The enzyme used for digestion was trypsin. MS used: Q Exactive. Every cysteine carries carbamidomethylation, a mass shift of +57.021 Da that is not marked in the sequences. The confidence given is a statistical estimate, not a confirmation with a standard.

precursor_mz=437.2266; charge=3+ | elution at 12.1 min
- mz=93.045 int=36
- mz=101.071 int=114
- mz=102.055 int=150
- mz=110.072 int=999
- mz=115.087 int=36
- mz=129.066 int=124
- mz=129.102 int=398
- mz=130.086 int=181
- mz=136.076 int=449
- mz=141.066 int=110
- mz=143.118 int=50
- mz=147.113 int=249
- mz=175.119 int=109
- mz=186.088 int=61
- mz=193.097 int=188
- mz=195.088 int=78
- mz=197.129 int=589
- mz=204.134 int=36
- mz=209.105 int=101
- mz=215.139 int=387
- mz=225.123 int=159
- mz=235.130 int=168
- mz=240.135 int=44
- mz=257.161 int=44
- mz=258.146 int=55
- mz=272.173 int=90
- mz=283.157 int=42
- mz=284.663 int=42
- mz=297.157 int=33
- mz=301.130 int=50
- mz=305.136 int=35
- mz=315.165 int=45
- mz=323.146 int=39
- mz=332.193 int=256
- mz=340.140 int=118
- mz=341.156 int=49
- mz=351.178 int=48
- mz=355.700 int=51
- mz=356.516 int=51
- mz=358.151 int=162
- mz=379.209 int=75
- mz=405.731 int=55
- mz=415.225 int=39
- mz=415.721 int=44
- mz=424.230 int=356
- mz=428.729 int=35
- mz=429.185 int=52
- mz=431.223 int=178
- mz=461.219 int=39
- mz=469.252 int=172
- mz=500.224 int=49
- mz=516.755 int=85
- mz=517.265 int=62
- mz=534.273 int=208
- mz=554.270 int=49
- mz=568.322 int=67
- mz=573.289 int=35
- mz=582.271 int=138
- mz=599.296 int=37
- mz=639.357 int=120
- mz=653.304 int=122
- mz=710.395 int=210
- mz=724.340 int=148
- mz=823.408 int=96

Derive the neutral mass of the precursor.
1308.658 Da = 3 × (m/z − 1.00728).

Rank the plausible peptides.
ELGYHAAVHGQK, 99%

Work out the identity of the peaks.
101.071	imm. Q
102.055	a(1)
110.072	imm. H
129.102	y(1)-H2O
130.086	y(1)-NH3
136.076	imm. Y
147.113	y(1)
186.088	internal GQ
195.088	internal HG
209.105	internal HA
215.139	a(2)
225.123	b(2)-H2O
235.130	y(4)++
257.161	y(2)-H2O
258.146	y(2)-NH3
284.663	y(5)++
301.130	internal YH
315.165	y(3)-NH3
323.146	internal HGQ
332.193	y(3)
355.700	y(7)++
356.516	y(10)+++
358.151	internal GYH
379.209	internal HAAV
415.721	y(8)-NH3++
424.230	y(8)++
429.185	internal GYHA
431.223	prec-H2O+++
469.252	y(4)
534.273	y(10)++
568.322	y(5)
582.271	b(5)-H2O
639.357	y(6)
653.304	b(6)-H2O
710.395	y(7)
724.340	b(7)-H2O
823.408	b(8)-H2O